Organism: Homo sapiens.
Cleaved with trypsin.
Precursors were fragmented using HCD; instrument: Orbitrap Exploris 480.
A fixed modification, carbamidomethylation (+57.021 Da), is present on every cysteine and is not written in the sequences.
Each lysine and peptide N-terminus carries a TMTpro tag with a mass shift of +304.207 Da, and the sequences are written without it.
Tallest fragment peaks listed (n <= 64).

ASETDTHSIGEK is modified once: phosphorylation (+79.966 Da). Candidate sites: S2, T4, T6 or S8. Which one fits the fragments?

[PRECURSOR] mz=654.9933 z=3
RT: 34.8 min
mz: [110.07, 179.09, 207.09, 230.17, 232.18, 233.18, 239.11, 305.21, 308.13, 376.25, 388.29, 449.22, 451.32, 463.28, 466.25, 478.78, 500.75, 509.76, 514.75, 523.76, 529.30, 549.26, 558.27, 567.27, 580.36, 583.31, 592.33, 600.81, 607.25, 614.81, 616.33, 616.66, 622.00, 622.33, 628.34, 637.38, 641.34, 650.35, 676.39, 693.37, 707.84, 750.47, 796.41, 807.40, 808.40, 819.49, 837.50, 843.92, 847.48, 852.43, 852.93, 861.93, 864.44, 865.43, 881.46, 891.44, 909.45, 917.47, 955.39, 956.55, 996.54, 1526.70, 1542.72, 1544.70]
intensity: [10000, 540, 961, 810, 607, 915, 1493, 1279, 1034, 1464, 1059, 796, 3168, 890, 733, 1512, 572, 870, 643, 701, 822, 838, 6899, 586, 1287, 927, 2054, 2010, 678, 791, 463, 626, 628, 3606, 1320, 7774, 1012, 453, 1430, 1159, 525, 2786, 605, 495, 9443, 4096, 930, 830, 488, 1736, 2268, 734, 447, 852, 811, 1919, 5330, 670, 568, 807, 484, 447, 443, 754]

It is on S8, making the peptide ASETDTHS[Phospho]IGEK. S8 accounts for b7^2 at 523.76, b6 at 909.45 and y5 at 917.47, which T6 cannot do. For b4 at 693.37, b5 at 808.40 and b6 at 909.45, S8 gives a match and placement on T4 gives none. Compatible with b3 at 592.33, b5 at 808.40 and b6 at 909.45: S8. Not compatible: S2.

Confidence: 99%
Identified fragments:
451.32 → y1
580.36 → y2
637.38 → y3
750.47 → y4
917.47 → y5
376.25 → b1
463.28 → b2
592.33 → b3
693.37 → b4
808.40 → b5
909.45 → b6
523.76 → b7^2
607.25 → b8^2
819.49 → y5-98
956.55 → y6-98
478.78 → y6-98^2
529.30 → y7-98^2
891.44 → b6-18
514.75 → b7-18^2
558.27 → b8-98^2
614.81 → b9-98^2
707.84 → b11-98^2
881.46 → a6
622.33 → prec-98^3
239.11 → internal-TH
110.07 → imm. H
305.21 → cleaved tag